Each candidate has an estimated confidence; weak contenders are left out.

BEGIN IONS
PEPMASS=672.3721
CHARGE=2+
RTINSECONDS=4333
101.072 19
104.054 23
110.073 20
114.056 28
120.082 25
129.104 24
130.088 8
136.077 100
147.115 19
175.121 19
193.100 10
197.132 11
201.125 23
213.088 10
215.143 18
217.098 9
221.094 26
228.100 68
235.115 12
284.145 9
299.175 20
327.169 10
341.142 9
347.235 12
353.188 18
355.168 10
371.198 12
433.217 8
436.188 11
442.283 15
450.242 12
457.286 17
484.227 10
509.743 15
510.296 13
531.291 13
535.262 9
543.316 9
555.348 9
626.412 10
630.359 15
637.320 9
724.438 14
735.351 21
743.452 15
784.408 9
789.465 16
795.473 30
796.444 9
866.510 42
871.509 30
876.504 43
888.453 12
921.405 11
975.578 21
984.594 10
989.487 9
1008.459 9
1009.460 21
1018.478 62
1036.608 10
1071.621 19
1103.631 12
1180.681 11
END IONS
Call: YGSGLAATLYSLK
Confidence: 99%
Other possibilities: -
Modifications: none
Elemental formula: C62H98N14O19
Calculated mass: 1342.7133 Da
Precursor mass error: +12.2 ppm
Intensity explained: 27%
Protein: Hydroxymethylglutaryl-CoA synthase, cytoplasmic (HMGCS1, Q01581)
Location: 375-387
Observed mass: 1342.730 Da
Specificity: one end was not made by the enzyme
Fragment ions: 147.12 (y1) | 347.24 (y3) | 510.30 (y4) | 724.44 (y6) | 795.47 (y7) | 866.51 (y8) | 1036.61 (y10) | 1180.68 (y12) | 221.09 (b2) | 129.10 (y1-H2O) | 130.09 (y1-NH3) | 193.10 (a2) | 136.08 (imm(Y))

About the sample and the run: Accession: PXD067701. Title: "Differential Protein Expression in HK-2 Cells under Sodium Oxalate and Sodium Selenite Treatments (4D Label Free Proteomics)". The sample is from Homo sapiens. Recorded for this sample: strain: HK-2; material: cells. The digestion used trypsin. Instrument = Q Exactive; fragmentation = HCD.